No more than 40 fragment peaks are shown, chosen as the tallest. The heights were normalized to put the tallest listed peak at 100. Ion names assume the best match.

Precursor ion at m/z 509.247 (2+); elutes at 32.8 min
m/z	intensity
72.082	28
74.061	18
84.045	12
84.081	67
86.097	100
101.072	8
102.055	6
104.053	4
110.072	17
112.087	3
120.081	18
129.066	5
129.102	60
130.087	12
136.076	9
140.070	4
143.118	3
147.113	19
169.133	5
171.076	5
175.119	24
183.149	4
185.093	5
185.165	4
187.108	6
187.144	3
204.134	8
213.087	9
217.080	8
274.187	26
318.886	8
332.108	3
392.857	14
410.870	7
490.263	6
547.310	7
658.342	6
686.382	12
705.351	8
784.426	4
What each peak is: {"y1": 175.119, "y2": 274.187, "y4": 490.263, "y6": 686.382, "b2": 217.080, "b3": 332.108, "a1": 74.061, "imm(V)": 72.082, "imm(R-NH3)": 112.087}
Interpretation: TDDPVTDVR
Confidence: 99%
Molecular formula: C41H68N12O18; Monoisotopic mass: 1016.4775 Da; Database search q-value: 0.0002; Measured neutral mass: 1016.479 Da; Stretches of unproven order: T1-D2, P4-V5, T6-D7

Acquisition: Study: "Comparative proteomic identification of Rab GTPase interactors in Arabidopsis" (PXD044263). The sample was taken from Arabidopsis thaliana. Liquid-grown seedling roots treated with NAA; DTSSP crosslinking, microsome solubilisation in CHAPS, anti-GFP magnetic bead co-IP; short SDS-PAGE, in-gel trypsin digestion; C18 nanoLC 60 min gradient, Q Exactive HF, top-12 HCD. Experimental condition: strain: Col-0; material: roots; treatment: naphthyl acetic acid; dose: 5 µM; time: 3 days after treatment (17 days growth); medium: 0.3x Murashige and Skoog, 1% sucrose, liquid; extract: anti-GFP co-immunoprecipitation of crosslinked microsomes. The protein sample was treated with trypsin for digestion.